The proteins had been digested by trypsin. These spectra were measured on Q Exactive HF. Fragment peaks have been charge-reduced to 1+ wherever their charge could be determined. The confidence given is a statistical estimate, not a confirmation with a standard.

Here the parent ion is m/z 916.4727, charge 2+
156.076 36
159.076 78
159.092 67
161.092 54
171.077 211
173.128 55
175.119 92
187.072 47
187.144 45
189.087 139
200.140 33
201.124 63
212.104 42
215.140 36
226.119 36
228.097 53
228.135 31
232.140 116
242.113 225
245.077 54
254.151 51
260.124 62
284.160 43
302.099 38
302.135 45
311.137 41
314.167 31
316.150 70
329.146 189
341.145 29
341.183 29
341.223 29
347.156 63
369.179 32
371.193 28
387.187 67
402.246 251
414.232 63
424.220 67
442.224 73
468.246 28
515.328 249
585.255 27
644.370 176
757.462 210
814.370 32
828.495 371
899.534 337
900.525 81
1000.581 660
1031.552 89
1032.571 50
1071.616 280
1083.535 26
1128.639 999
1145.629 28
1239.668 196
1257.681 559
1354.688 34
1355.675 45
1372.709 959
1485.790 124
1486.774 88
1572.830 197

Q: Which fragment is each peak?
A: y12 = 1128.639, y14 = 1372.709, y10 = 1000.581, y13 = 1257.681, y8 = 828.495, y9 = 899.534, y11 = 1071.616, y4 = 402.246, y5 = 515.328, b3-H2O = 242.113, b2-H2O = 171.077, y7 = 757.462, y16 = 1572.830, y13-H2O = 1239.668, b4-H2O = 329.146, y6 = 644.370, b2 = 189.087, y15 = 1485.790, y2 = 232.140, y1 = 175.119, internal-SA = 159.076, internal-SLD = 316.150, internal-ASLD = 387.187, internal-SL = 201.124, b4 = 347.156, b3 = 260.124, internal-SL-CO = 173.128, internal-DE = 245.077, a2 = 161.092, internal-EG = 187.072, y14-NH3 = 1355.675, internal-DEG = 302.099, y14-H2O = 1354.688, internal-GLG = 228.135

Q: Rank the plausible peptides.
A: TSASLDEGATAALELGLGR - very high

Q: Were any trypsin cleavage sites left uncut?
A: Zero missed sites.

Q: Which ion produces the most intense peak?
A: It is y12 at m/z 1128.639: the last 12 residues (GATAALELGLGR), charge 1+.